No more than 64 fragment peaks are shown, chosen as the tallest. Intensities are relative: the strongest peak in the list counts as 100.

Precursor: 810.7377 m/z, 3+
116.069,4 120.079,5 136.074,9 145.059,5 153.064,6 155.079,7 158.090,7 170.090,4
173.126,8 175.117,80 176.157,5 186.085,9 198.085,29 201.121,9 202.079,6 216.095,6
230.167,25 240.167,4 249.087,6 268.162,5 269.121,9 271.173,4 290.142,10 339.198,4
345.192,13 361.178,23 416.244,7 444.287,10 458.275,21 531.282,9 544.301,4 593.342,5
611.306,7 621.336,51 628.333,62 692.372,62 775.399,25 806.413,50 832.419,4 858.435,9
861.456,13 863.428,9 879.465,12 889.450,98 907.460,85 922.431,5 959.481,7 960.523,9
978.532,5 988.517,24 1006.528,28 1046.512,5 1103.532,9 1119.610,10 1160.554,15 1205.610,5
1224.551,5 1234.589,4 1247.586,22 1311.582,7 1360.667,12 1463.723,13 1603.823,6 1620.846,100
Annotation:
889.450 → b6-H2O
907.460 → b6
175.117 → y1
628.333 → y6
692.372 → b4
621.336 → b3
806.413 → b5
198.085 → int. NT-H2O
1006.528 → b7
230.167 → whole tag
775.399 → y7
988.517 → b7-H2O
361.178 → y3
1247.586 → y13-CH4SO
458.275 → b2
1160.554 → y12-CH4SO
345.192 → b1
1360.667 → y14-CH4SO
879.465 → a6
1119.610 → b8
290.142 → y2
531.282 → y5
858.435 → y8-CH4SO
136.074 → Y immonium
186.085 → int. AN
201.121 → int. TV
1103.532 → y11-CH4SO
173.126 → int. TV-CO
1311.582 → y13
959.481 → y9-CH4SO
155.079 → int. PG
611.306 → y6-NH3
158.090 → y1-NH3
202.079 → int. SGG
216.095 → int. NT
249.087 → int. TM(ox)
145.059 → int. SG
922.431 → y8
1046.512 → y10-CH4SO
268.162 → int. PGI
1224.551 → y12
978.532 → a7
120.079 → F immonium
593.342 → a3
339.198 → int. PGIA
Sequence: (tmt)-DLYANTVLSGGSTM(ox)FPGIADR
Est. probability: 0.65
Other candidates: (tmt)-DLYANTVLSGGSTMYPGIADR, 0.30
The fragments do not clearly separate these candidates.

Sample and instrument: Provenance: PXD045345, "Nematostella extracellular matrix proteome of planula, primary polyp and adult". organism=Nematostella vectensis. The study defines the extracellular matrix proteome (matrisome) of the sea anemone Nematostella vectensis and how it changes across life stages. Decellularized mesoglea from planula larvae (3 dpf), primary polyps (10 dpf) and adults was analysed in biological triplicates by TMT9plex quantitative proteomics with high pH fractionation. Sample conditions: material: decellularized mesoglea (extracellular matrix). Enzyme used for proteolysis: trypsin. Spectra were acquired on Q Exactive.